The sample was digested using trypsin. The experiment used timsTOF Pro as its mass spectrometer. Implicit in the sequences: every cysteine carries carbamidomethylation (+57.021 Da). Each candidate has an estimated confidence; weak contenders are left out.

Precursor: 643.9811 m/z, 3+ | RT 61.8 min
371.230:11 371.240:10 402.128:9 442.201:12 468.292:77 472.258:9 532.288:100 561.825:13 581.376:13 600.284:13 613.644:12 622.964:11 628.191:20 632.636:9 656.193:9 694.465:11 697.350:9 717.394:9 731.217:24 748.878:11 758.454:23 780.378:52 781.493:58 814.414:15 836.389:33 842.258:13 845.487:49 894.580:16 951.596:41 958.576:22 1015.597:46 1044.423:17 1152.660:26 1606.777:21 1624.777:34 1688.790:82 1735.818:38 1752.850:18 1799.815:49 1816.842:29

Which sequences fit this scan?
{"LQECCSHGLSLIPM[Oxidation]LR": "99%"}

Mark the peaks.
371.230 internal-GLSL, 371.240 y3-CH4SO, 468.292 y4-CH4SO, 532.288 y4, 581.376 y5-CH4SO, 694.465 y6-CH4SO, 758.454 y6, 780.378 y13 2+, 781.493 y7-CH4SO, 836.389 y14-NH3 2+, 845.487 y7, 894.580 y8-CH4SO, 951.596 y9-CH4SO, 958.576 y8, 1015.597 y9, 1152.660 y10, 1688.790 y14, 1752.850 y15-CH4SO, 1799.815 y15-NH3, 1816.842 y15

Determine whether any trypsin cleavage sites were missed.
No missed sites.

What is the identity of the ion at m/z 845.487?
The peak at m/z 845.487 is y7: the last 7 residues (SLIPMLR), charge 1+.

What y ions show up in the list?
y4, y6, y7, y8, y9, y10, y13, y14 and y15.

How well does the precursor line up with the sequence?
A theoretical m/z of 643.9830 puts the error at -2.9 ppm.